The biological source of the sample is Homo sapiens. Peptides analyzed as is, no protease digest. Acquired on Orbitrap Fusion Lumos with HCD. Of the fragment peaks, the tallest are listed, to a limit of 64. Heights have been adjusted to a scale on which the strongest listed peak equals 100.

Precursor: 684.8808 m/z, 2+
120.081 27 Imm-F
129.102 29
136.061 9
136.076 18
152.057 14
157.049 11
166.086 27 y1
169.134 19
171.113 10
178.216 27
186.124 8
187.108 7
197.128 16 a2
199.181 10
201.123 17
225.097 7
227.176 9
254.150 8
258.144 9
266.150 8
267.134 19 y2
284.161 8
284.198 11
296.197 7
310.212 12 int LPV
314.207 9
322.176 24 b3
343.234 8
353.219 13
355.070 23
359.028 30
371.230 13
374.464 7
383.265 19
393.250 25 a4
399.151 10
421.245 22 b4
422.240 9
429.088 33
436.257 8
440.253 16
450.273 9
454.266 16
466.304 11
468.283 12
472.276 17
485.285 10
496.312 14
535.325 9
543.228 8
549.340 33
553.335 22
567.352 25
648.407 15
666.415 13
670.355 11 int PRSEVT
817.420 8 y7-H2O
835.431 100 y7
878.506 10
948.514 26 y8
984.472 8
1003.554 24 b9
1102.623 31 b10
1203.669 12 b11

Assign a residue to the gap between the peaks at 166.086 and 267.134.
The gap comes to 101.048. The residue that fits is threonine (T), residue mass 101.048.

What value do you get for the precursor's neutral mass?
Computed: 1367.747 Da. Method: (m/z − 1.00728) × 2.

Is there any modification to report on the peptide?
Yes - cyclisation to pyroglutamate on the N-terminus.

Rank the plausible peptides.
[Gln->pyro-Glu]-QLPVLPRSEVTF
Estimated probability: 0.99

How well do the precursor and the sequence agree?
A theoretical m/z of 684.8797 puts the error at +1.6 ppm.

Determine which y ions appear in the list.
y1, y2, y7 and y8.

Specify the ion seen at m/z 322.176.
The peak at m/z 322.176 is b3: the first 3 residues (QLP), charge 1+.

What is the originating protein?
Oxaloacetate tautomerase FAHD2A, mitochondrial (FAHD2A, Q96GK7), residues 87 to 98.